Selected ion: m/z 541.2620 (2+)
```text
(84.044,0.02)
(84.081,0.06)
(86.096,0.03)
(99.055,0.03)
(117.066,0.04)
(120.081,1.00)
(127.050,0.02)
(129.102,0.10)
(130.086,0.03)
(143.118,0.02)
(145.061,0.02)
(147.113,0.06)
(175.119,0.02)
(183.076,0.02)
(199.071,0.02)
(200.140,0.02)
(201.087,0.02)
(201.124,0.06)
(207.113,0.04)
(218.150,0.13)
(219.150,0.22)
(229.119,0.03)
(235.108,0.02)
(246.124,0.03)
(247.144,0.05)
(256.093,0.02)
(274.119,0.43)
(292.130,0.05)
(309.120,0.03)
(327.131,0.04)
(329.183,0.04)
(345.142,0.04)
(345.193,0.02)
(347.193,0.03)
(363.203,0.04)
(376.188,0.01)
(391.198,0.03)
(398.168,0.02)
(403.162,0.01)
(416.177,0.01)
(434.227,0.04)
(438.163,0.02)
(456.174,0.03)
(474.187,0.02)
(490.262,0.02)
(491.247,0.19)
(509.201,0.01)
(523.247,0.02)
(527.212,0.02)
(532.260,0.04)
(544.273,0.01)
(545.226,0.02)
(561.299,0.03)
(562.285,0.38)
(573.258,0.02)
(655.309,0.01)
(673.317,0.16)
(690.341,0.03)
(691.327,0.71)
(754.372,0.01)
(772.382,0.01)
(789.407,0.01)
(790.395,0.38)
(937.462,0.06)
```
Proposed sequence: VFEESVSER
Est. probability: 0.80
Peaks accounted for: 120.08 F immonium; 691.33 b6; 219.15 a2; 673.32 b6-H2O; 247.14 b2; 532.26 precursor-H2O^2+; 391.20 y3; 175.12 y1; 490.26 y4; 84.04 E-H2O immonium; 376.19 b3

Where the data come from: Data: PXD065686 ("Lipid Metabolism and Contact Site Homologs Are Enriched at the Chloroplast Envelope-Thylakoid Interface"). organism=Lathyrus oleraceus. Sample details: material: chloroplast membrane fraction; extract: sucrose gradient membrane fraction, in-gel tryptic digest. Enzyme used for proteolysis: trypsin. The instrument used was Orbitrap Eclipse.